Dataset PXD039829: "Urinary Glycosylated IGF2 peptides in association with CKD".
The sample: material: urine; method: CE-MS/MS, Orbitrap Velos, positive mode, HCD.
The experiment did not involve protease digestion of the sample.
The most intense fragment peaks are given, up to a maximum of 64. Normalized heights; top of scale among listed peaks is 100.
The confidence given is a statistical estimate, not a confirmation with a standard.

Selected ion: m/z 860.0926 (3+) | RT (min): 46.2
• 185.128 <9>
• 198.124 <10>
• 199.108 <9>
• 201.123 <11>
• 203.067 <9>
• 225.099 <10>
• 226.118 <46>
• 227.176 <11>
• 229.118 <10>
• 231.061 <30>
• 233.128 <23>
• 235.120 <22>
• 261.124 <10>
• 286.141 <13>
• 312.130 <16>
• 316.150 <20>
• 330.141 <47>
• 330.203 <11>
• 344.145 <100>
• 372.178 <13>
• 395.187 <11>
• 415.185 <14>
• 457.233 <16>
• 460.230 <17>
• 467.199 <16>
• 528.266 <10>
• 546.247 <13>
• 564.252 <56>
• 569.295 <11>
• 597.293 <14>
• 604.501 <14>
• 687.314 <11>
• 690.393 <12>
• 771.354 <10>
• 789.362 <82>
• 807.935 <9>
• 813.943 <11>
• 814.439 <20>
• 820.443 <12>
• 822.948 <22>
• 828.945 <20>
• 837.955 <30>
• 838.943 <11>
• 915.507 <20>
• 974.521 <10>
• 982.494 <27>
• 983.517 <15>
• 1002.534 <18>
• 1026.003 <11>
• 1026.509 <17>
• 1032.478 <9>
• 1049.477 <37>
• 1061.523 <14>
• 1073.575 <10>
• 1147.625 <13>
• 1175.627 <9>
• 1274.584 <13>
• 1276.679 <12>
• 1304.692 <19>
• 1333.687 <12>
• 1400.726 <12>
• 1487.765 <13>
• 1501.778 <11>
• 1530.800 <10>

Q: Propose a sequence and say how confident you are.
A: {"DDILASPPRLPEPQPYPGAPHHSS": "99%"}

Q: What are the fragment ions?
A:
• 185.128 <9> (LA internal)
• 198.124 <10> (PQ-CO internal)
• 199.108 <9> (?)
• 201.123 <11> (DI-CO internal)
• 203.067 <9> (a2)
• 225.099 <10> (y4-H2O++)
• 226.118 <46> (PQ internal)
• 227.176 <11> (IL internal)
• 229.118 <10> (DI internal)
• 231.061 <30> (b2)
• 233.128 <23> (PY-CO internal)
• 235.120 <22> (PH internal)
• 261.124 <10> (PY internal)
• 286.141 <13> (?)
• 312.130 <16> (y3-H2O)
• 316.150 <20> (a3)
• 330.141 <47> (y3)
• 330.203 <11> (?)
• 344.145 <100> (b3)
• 372.178 <13> (PHH internal)
• 395.187 <11> (y8++)
• 415.185 <14> (?)
• 457.233 <16> (b4)
• 460.230 <17> (PGAPH internal)
• 467.199 <16> (y4)
• 528.266 <10> (b5)
• 546.247 <13> (y5-H2O)
• 564.252 <56> (y5)
• 569.295 <11> (?)
• 597.293 <14> (b6-H2O)
• 604.501 <14> (?)
• 687.314 <11> (?)
• 690.393 <12> (PPRLPE internal)
• 771.354 <10> (y8-H2O)
• 789.362 <82> (y8)
• 807.935 <9> (?)
• 813.943 <11> (?)
• 814.439 <20> (?)
• 820.443 <12> (?)
• 822.948 <22> (?)
• 828.945 <20> (?)
• 837.955 <30> (?)
• 838.943 <11> (?)
• 915.507 <20> (?)
• 974.521 <10> (?)
• 982.494 <27> (y18++)
• 983.517 <15> (?)
• 1002.534 <18> (?)
• 1026.003 <11> (y19++)
• 1026.509 <17> (y19++ iso1)
• 1032.478 <9> (?)
• 1049.477 <37> (y10)
• 1061.523 <14> (y20++)
• 1073.575 <10> (?)
• 1147.625 <13> (?)
• 1175.627 <9> (b11)
• 1274.584 <13> (y12)
• 1276.679 <12> (?)
• 1304.692 <19> (b12)
• 1333.687 <12> (?)
• 1400.726 <12> (?)
• 1487.765 <13> (?)
• 1501.778 <11> (?)
• 1530.800 <10> (?)

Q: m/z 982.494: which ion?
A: The identity of the m/z 982.494 peak is y18++: the last 18 residues (PPRLPEPQPYPGAPHHSS), charge 2+.